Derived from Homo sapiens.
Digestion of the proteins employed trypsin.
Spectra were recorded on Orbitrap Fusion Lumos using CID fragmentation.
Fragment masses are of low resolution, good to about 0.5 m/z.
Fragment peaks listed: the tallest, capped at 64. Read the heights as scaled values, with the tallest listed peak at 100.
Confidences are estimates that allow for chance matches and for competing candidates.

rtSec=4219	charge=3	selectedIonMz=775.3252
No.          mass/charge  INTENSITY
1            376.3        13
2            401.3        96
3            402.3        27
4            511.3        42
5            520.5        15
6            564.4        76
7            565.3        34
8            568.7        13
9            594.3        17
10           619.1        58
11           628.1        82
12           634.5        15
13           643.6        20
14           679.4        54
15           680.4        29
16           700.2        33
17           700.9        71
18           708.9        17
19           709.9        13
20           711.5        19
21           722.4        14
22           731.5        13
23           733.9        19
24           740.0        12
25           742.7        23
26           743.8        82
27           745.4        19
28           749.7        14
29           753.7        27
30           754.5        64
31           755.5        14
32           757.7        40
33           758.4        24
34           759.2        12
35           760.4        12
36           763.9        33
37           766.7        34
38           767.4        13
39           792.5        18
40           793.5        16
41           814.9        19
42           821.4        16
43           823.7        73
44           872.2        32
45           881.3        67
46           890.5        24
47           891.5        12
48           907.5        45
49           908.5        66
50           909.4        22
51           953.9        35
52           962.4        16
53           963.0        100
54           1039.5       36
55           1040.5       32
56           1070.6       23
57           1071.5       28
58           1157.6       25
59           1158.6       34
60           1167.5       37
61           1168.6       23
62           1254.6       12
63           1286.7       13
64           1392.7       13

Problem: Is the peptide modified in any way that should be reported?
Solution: Yes. Present: a TMT 6/10/11-plex tag on the N-terminus and carbamidomethylation on C3.

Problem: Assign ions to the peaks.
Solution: 401.3 = y3 +PER | 564.4 = y4 +Y | 679.4 = y5 +D | 792.5 = y6 +L | 907.5 = y7 +D | 1070.6 = y8 +Y | 1157.6 = y9 +S | 643.6 = y10++ +Q | 708.9 = y11++ +M | 821.4 = b5 | 908.5 = b6 +S | 1039.5 = b7 +M | 1167.5 = b8 +Q | 1254.6 = b9 +S | 628.1 = b9++ | 766.7 = b11++ +YD | 823.7 = b12++ +L | 881.3 = b13++ +D | 962.4 = b14++ +Y | 634.5 = y10-H2O++ | 890.5 = y7-NH3 or b6-H2O | 402.3 = y3 iso1 | 565.3 = y4 iso1 | 680.4 = y5 iso1 | 909.4 = b6 iso1 | 1168.6 = b8 iso1

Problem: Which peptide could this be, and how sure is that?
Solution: [+229.1629]-DSC[+57.0215]NDSMQSYDLDYPER (99%)

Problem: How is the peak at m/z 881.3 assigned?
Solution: That peak, m/z 881.3, is b13++: the first 13 residues (DSCNDSMQSYDLD), charge 2+.

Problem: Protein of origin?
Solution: Protein unc-13 homolog B (UNC13B, O14795), residues 234 to 250.

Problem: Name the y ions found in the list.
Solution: y3, y4, y5, y6, y7, y8, y9, y10 and y11.

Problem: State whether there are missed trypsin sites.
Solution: No site was missed.